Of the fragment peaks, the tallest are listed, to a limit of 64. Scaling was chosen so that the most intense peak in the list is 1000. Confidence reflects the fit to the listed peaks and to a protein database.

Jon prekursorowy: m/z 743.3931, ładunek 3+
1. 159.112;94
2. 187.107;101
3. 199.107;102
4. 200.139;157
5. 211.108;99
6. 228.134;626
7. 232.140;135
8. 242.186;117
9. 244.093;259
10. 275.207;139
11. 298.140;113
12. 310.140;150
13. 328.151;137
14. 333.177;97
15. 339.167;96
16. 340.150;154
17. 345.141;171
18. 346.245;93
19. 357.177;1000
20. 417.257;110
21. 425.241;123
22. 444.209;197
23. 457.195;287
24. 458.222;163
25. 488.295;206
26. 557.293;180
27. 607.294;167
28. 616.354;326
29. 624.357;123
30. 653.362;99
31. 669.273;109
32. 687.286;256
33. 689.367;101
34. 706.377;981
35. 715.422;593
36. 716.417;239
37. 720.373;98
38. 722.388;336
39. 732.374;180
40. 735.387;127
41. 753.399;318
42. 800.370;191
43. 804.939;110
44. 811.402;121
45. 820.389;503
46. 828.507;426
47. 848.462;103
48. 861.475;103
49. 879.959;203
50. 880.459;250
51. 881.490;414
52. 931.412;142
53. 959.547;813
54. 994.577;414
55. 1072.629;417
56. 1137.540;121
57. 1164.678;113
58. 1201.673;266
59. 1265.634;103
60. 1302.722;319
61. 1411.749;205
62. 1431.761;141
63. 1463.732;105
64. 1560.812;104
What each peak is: y2 +GR (232.140), y3 +K[Carbamidomethyl] (417.257), y4 +A (488.295), y5 +Q (616.354), y6 +V (715.422), y7 +I (828.507), y8 +M (959.547), y9 +I (1072.629), y10 +E (1201.673), y11 +T (1302.722), y12 +E (1431.761), y13 +E (1560.812), y15++ +PT (879.959), b2 +IN (228.134), b3 +E (357.177), b2-NH3 (211.108), b3-H2O (339.167), b3-NH3 (340.150), a2 (200.139), internal PT (199.107), internal NE (244.093), internal PTE-H2O (310.140), internal PTE (328.151), internal PTEE (457.195), internal PTEETE (687.286), y15++ isotope (880.459)
Call: INELPTEETEIMIVQAK[Carbamidomethyl]GR, 75%

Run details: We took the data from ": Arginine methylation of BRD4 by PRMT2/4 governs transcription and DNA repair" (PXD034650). Sample species: Homo sapiens. Recorded for this sample: strain: HEK293T; material: Myc-BRD4 immunoprecipitate gel band; genotype: overexpression of Myc-BRD4. The protein sample was treated with trypsin for digestion. Which instrument and fragmentation? Orbitrap Fusion Lumos and HCD.